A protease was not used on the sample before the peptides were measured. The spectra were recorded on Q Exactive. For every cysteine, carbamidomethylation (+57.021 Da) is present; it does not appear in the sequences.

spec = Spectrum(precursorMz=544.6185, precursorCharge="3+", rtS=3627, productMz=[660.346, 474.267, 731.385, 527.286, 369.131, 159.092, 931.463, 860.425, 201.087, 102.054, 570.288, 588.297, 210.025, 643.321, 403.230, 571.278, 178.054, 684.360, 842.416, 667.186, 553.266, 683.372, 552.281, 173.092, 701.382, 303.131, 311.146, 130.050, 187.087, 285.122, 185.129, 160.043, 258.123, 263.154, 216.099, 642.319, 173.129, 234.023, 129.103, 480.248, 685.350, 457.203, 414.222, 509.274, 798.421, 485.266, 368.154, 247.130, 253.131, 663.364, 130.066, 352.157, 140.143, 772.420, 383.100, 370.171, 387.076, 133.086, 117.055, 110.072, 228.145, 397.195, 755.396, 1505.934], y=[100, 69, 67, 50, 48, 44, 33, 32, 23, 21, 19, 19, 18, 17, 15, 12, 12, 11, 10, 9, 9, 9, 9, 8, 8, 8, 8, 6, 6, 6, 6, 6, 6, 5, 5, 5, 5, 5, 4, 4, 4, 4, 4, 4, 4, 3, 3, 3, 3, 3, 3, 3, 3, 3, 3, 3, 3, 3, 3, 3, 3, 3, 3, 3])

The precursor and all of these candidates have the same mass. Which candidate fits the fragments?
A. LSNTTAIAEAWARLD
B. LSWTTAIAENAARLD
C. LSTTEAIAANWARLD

Pick A, LSNTTAIAEAWARLD.

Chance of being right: 99%
Fragment matches: Imm-E = 102.054, Imm-W = 159.092, int TA = 173.092, a2 = 173.129, int AI = 185.129, int AE = 201.087, int NT = 216.099, int AR = 228.145, y2 = 247.130, int AW = 258.123, int SNT = 303.131, y3 = 403.230, int WAR = 414.222, y4 = 474.267, b6-H2O = 570.288, b6 = 588.297, y5-NH3 = 643.321, y5 = 660.346, b7-H2O = 683.372, b7-NH3 = 684.360, b7 = 701.382, y6 = 731.385, b8-NH3 = 755.396, b8 = 772.420, y7-H2O = 842.416, y7 = 860.425, y8 = 931.463